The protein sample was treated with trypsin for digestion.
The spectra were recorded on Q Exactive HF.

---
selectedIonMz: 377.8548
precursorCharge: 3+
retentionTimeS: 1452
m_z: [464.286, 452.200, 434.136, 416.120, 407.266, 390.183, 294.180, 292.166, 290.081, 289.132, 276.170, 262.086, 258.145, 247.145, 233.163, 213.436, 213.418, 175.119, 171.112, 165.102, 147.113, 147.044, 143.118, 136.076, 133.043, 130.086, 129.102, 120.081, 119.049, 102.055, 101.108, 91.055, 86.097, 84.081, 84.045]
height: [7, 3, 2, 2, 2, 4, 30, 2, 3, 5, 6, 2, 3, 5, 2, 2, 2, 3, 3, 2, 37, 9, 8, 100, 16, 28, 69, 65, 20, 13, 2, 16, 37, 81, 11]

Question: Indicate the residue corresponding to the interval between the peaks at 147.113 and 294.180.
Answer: The peaks are 147.067 apart, matching phenylalanine (F) with residue mass 147.068.

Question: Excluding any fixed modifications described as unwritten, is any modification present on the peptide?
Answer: Yes, this peptide carries carbamidomethylation on C3.

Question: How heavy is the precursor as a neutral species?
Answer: 1130.543 Da, obtained as 3 × (m/z − 1.00728).

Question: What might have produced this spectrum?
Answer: YKC[Carbamidomethyl]ESGLFK (very strong)

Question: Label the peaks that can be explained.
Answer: 147.11 y1, 294.18 y2, 407.27 y3, 464.29 y4, 292.17 b2, 452.20 b3, 129.10 y1-H2O, 130.09 y1-NH3, 276.17 y2-H2O, 143.12 internal-GL-CO, 171.11 internal-GL, 258.15 internal-SGL, 262.09 internal-C[Carbamidomethyl]E-CO, 289.13 internal-KC[Carbamidomethyl], 290.08 internal-C[Carbamidomethyl]E, 434.14 internal-C[Carbamidomethyl]ESG, 84.05 immonium E-H2O, 84.08 immonium K-NH3, 86.10 immonium L/I, 101.11 immonium K, 102.06 immonium E, 120.08 immonium F, 133.04 immonium C(cam), 136.08 immonium Y

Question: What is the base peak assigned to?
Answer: The peak at m/z 136.076 is immonium Y: the immonium ion of tyrosine.

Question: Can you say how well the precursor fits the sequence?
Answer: We calculate m/z 377.8550, so the error is -0.4 ppm.